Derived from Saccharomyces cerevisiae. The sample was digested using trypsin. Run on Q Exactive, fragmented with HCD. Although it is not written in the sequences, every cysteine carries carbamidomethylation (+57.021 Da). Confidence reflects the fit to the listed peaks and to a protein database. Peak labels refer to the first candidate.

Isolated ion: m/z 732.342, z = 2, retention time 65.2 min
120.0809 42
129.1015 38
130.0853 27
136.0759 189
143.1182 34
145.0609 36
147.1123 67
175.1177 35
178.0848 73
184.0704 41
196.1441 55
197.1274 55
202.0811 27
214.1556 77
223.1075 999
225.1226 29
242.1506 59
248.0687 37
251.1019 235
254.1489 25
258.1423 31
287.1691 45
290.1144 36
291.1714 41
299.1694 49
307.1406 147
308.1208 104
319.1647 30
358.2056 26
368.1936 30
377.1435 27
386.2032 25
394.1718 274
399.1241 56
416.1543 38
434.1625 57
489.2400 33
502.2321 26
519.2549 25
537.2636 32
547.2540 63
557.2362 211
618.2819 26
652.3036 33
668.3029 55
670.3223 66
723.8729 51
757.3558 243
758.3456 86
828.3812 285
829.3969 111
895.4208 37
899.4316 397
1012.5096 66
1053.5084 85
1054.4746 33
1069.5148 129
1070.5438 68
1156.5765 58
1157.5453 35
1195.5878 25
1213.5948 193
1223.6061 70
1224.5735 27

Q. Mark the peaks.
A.
ion	m/z
y1	147.11
y2	307.14
y3	394.17
y4	557.24
y5	670.32
y6	757.36
y7	828.38
y8	899.43
y9	1012.51
y10	1069.51
y11	1156.58
y12	1213.59
b2	251.10
b3	308.12
b12	1157.55
y1-H2O	129.10
y1-NH3	130.09
y5-H2O	652.30
y12-H2O	1195.59
b3-H2O	290.11
b4-H2O	377.14
b5-H2O	434.16
b6-H2O	547.25
b7-H2O	618.28
a2	223.11
internal-GS	145.06
internal-GSG-H2O	184.07
internal-GSG	202.08
internal-GLA	242.15
internal-SC	248.07
internal-SGL	258.14
imm(Y)	136.08

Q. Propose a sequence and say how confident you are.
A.
  SYGSGLAASLYSCK (confidence 0.99)

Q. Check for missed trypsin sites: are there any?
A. No.

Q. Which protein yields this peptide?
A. Hydroxymethylglutaryl-CoA synthase (ERG13, P54839), residues 402 to 415.

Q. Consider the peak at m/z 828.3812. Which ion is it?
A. m/z 828.3812 is y7: the last 7 residues (ASLYSCK), charge 1+.

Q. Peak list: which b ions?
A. b2, b3 and b12.